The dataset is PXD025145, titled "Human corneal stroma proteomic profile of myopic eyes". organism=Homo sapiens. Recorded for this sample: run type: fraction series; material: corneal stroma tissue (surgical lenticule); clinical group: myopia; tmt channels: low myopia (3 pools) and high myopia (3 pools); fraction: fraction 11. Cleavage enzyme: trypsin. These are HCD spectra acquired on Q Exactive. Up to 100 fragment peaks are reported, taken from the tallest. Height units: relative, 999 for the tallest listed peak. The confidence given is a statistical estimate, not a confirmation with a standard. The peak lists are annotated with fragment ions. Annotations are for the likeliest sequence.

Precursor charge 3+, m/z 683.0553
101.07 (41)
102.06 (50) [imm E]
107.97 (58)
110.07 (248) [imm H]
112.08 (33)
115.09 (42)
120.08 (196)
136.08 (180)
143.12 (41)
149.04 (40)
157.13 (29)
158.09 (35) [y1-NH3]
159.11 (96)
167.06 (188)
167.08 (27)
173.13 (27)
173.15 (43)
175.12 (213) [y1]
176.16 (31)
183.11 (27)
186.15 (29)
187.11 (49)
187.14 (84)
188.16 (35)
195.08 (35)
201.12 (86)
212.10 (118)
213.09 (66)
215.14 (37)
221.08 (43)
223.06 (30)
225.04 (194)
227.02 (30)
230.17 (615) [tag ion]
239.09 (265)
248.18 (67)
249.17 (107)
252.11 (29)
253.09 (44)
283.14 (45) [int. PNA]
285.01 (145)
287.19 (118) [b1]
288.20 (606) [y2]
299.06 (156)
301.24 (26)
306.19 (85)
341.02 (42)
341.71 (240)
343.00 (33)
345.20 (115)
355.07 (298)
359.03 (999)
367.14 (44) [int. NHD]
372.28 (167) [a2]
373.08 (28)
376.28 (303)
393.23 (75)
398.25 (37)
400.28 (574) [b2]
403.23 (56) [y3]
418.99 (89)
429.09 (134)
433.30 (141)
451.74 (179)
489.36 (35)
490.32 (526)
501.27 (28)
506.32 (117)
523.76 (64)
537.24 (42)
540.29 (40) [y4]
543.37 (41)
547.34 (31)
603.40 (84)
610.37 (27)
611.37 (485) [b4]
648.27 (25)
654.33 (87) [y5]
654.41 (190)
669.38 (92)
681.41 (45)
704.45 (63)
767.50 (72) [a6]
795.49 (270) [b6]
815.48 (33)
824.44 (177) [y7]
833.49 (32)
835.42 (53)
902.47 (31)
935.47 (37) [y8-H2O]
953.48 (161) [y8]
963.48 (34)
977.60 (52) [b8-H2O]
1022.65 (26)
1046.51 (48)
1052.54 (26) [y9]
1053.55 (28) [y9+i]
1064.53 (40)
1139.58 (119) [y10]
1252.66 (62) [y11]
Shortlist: {"[+229.1629]-GIPNAIISVEGINHDIR": 0.99}
Calculated mass: 2046.1425 Da
Share of listed intensity explained: 38%
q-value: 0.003
Protein: Inactive carboxypeptidase-like protein X2 (CPXM2, Q8N436)
Position in protein: 655-671
Taxon: Homo sapiens